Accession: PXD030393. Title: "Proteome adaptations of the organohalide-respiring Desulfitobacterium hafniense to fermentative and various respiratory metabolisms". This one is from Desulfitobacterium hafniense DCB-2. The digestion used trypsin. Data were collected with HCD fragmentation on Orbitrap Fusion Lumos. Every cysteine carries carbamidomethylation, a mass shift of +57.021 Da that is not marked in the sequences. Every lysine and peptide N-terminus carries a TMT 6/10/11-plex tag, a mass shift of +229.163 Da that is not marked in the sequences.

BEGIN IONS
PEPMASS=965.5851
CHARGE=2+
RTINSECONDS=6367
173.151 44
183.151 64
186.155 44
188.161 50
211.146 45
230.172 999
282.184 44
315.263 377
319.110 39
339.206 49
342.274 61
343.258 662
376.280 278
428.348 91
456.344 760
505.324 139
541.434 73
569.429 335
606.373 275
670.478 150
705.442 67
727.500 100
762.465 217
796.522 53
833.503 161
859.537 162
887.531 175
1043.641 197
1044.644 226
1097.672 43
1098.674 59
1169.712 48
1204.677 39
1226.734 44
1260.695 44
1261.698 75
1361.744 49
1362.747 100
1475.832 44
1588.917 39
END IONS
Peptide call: ILITGCPLAGVTEK
How sure: high
Mods: only the fixed ones; Chemical formula: C81[13C]8H154N18[15N]2O24S; Theoretical neutral mass: 1929.1375 Da; Intensity explained: 90%; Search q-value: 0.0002; Protein: 2-hydroxyglutaryl-CoA dehydratase D-component (Dhaf_3912, B8FSD9); Protein positions: 243-256; Precursor neutral mass: 1929.156 Da
Peak assignments: internal-PL-CO = 183.151, internal-PL = 211.146, intact tag = 230.172, internal-PLA = 282.184, a1 = 315.263, internal-TGC = 319.110, internal-PLAG = 339.206, b1 = 343.258, y1 = 376.280, a2 = 428.348, b2 = 456.344, y2 = 505.324, a3 = 541.434, b3 = 569.429, y3 = 606.373, b4 = 670.478, y4 = 705.442, b5 = 727.500, y5 = 762.465, y6 = 833.503, a6 = 859.537, b6 = 887.531, y8 = 1043.641, y8 iso1 = 1044.644, b8 = 1097.672, b8 iso1 = 1098.674, y10 = 1260.695, y11 = 1361.744